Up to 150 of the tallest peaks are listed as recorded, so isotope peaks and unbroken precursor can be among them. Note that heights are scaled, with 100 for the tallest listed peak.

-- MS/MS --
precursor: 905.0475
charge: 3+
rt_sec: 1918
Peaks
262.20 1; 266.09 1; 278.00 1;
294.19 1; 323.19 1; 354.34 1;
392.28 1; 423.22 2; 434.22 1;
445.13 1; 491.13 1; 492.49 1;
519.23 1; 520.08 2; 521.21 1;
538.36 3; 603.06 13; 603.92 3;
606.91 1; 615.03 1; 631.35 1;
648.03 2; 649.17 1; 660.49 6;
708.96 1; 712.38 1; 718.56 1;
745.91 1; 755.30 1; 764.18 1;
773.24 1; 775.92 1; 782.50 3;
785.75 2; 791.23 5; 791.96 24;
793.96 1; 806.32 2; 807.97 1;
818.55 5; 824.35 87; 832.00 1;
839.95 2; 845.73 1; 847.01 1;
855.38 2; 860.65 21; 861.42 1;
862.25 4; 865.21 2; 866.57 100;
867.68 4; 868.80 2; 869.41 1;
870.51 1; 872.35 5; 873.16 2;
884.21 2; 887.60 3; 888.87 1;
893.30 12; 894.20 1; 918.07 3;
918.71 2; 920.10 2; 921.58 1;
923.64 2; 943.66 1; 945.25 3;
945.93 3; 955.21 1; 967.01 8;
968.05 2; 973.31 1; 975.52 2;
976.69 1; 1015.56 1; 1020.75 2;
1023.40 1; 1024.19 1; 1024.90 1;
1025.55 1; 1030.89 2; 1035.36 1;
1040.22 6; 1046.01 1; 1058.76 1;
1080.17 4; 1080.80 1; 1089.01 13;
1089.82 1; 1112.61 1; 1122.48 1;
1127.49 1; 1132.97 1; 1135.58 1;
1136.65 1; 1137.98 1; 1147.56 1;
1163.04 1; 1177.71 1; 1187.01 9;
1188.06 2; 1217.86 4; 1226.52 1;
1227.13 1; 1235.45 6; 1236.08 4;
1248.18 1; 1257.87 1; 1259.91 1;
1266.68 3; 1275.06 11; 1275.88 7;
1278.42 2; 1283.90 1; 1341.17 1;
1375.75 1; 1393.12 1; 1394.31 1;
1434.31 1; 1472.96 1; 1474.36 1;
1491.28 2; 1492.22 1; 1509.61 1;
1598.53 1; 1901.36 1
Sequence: ENPPVEDSS(+79.97)DEDDKRNPGNLYDK [0.70] or ENPPVEDS(+79.97)SDEDDKRNPGNLYDK [0.30]
From protein: Dolichyl-diphosphooligosaccharide--protein glycosyltransferase subunit STT3B (Stt3b, Q3TDQ1)
Organism: Mus musculus
Precursor neutral mass: 2712.121 Da
Fragment annotation, taking the likeliest candidate: 824.35 is y21+++ | 791.96 is y20+++ | 603.06 is y10++ | 1275.06 is b22-H2O++ | 1187.01 is y20++ | 967.01 is y16++ | 660.49 is y11++ | 862.25 is y22+++ | 918.07 is y16-H3PO4++ | 538.36 is y4 | 782.50 is y13++ | 975.52 is y17-H3PO4++ | 923.64 is y15++ | 839.95 is y14++ | 806.32 is y7

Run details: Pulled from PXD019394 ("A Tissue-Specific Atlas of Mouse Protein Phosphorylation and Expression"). Origin (species): Mus musculus. Conditions of this sample: run type: fraction series; material: testis; extract: phosphopeptides, SCX-IMAC enrichment; fraction: 11. The sample was digested using trypsin. How were the spectra acquired? On LTQ Orbitrap, using CID. Fragment masses are of low resolution, good to about 0.5 m/z.